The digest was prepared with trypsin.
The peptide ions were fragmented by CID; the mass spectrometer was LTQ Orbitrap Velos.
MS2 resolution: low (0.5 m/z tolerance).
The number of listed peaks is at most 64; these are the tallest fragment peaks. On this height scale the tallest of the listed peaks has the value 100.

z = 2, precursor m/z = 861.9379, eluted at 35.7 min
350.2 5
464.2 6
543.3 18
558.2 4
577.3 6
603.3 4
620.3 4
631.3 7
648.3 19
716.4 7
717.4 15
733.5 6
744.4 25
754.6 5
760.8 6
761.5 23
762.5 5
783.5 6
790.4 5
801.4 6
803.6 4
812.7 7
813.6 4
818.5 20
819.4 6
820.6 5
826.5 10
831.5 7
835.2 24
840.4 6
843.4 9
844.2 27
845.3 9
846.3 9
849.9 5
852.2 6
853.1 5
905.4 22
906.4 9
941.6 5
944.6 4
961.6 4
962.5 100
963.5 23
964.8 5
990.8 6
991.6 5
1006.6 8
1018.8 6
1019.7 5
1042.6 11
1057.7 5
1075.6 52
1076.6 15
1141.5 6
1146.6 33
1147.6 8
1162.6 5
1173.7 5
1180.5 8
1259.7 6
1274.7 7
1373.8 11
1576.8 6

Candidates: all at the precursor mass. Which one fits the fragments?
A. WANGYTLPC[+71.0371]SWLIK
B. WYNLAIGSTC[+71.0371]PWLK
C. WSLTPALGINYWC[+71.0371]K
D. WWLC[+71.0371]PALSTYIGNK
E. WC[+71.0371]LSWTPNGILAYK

WYNLAIGSTC[+71.0371]PWLK (B). b and y ions matched in the spectrum: 4 for A, 17 for B, 2 for C, 2 for D and 2 for E.

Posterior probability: 0.90
Peaks accounted for:
350.2 → b2
464.2 → b3
543.3 → y4
577.3 → b4
620.3 → a5
631.3 → b5-NH3
648.3 → b5
717.4 → y5
733.5 → a6
744.4 → b6-NH3
761.5 → b6
762.5 → b6 13C
790.4 → a7
818.5 → y6 or b7
905.4 → y7 or b8
944.6 → y8-H2O
962.5 → y8
963.5 → y8 13C
1006.6 → b9
1057.7 → y9-H2O
1075.6 → y9
1076.6 → y9 13C
1146.6 → y10
1147.6 → y10 13C
1162.6 → b10-H2O
1180.5 → b10
1259.7 → y11
1373.8 → y12
1576.8 → b13